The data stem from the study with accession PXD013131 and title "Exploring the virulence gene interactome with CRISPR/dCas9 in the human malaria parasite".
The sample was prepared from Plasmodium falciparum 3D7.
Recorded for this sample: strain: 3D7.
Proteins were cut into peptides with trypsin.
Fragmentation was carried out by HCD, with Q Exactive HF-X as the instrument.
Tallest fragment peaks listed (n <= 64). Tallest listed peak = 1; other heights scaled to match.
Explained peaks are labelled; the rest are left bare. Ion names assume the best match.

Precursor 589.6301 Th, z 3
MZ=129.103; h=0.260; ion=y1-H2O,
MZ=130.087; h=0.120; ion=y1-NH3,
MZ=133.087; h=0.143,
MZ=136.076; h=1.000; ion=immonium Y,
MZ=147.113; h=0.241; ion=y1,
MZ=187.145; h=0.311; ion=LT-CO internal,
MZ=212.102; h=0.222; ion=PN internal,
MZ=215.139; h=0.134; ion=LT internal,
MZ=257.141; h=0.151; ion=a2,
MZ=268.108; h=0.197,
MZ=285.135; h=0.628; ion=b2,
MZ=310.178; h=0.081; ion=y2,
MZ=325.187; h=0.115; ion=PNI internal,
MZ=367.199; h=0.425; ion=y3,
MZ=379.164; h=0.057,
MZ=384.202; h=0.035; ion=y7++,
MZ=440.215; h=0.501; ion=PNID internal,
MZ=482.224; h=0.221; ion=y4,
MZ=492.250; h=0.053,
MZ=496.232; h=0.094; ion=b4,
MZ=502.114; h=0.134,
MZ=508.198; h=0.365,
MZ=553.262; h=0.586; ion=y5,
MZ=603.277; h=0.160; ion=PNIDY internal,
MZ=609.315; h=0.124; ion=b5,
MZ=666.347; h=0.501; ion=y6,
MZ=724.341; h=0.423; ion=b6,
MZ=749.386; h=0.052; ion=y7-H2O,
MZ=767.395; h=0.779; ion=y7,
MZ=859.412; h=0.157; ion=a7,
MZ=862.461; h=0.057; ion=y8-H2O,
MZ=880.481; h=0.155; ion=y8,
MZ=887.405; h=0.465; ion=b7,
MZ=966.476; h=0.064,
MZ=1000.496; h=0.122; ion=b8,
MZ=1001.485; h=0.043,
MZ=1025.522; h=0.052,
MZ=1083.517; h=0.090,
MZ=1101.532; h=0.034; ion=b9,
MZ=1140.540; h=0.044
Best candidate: FHPNIDYLTLADGYK [firm, 99%]
Mods: none; Molecular formula: C83H119N19O24; Precursor error: +0.5 ppm; Intensity explained: 87%; Backbone bonds with an ion: 12 of 14; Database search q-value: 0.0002; Taxon: Plasmodium falciparum; Neutral mass: 1765.868 Da